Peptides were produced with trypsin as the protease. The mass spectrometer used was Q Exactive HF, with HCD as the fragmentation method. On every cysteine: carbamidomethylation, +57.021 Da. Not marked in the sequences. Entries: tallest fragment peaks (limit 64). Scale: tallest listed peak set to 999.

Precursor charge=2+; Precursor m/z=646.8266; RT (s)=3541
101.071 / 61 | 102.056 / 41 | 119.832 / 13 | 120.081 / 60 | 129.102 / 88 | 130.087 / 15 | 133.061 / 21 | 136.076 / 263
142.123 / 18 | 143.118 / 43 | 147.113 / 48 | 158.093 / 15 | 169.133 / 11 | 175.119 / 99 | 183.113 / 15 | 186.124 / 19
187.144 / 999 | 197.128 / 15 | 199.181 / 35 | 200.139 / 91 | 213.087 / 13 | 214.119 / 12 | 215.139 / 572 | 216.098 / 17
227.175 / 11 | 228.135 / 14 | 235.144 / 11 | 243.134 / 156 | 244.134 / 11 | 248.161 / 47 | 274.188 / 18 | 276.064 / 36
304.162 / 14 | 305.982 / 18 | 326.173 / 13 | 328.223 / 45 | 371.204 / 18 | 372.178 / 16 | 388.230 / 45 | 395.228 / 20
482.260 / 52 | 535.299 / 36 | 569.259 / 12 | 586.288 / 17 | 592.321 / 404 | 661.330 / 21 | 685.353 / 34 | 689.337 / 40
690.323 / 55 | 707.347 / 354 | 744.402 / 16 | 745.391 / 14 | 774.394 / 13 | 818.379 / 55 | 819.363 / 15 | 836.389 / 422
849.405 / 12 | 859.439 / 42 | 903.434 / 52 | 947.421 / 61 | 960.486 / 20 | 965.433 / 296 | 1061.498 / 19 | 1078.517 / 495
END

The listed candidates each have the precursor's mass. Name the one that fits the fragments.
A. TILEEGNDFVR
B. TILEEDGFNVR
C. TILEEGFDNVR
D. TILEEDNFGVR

Final answer: B, TILEEDGFNVR. The matched b and y ions number 8 for A, 11 for B, 9 for C and 9 for D.

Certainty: 0.99
Peak identities: 102.056 [Imm-E]; 120.081 [Imm-F]; 158.093 [y1-NH3]; 175.119 [y1]; 186.124 [int NV-CO]; 187.144 [a2]; 197.128 [b2-H2O]; 199.181 [int IL-CO]; 214.119 [int NV]; 215.139 [b2]; 227.175 [int IL]; 243.134 [int LE]; 274.188 [y2]; 328.223 [b3]; 371.204 [y3-NH3]; 372.178 [int LEE]; 388.230 [y3]; 535.299 [y4]; 592.321 [y5]; 689.337 [y6-H2O]; 690.323 [y6-NH3]; 707.347 [y6]; 818.379 [y7-H2O]; 819.363 [y7-NH3]; 836.389 [y7]; 947.421 [y8-H2O]; 965.433 [y8]; 1061.498 [y9-NH3]; 1078.517 [y9]
Probably co-isolated: NLDKDVYETNVYSFTK, 3+, precursor 645.98. Ions: 147.113 [y1]; 228.135 [b2]; 248.161 [y2]; 395.228 [y3]; 482.260 [y4]; 586.288 [b5]; 685.353 [b6]